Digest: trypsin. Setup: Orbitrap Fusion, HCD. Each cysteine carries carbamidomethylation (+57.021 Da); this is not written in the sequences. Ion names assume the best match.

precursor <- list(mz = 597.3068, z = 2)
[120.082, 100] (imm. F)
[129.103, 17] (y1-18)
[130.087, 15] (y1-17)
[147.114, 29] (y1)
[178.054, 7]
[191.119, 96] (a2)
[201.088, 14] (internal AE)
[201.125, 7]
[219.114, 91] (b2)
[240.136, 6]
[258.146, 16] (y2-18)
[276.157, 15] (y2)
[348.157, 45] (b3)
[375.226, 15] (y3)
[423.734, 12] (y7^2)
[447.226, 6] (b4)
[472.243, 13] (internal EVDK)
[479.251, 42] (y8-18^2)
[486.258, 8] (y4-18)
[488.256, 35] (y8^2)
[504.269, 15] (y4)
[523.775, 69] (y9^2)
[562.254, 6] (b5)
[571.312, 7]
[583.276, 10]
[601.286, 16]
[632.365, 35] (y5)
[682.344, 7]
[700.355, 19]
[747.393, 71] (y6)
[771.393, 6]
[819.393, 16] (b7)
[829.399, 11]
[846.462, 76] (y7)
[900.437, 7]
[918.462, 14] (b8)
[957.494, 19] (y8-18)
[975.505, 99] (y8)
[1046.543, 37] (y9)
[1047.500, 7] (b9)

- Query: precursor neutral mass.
  1192.599 Da, obtained as 2 × (m/z − 1.00728).

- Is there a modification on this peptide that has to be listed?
  Negative.

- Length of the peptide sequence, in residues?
  A total of 10 residues.

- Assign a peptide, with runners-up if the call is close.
  FAEVDKEVEK
Probability: 0.99
Alternatives: none

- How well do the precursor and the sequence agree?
  m/z calculated: 597.3061. Resulting error: +1.2 ppm.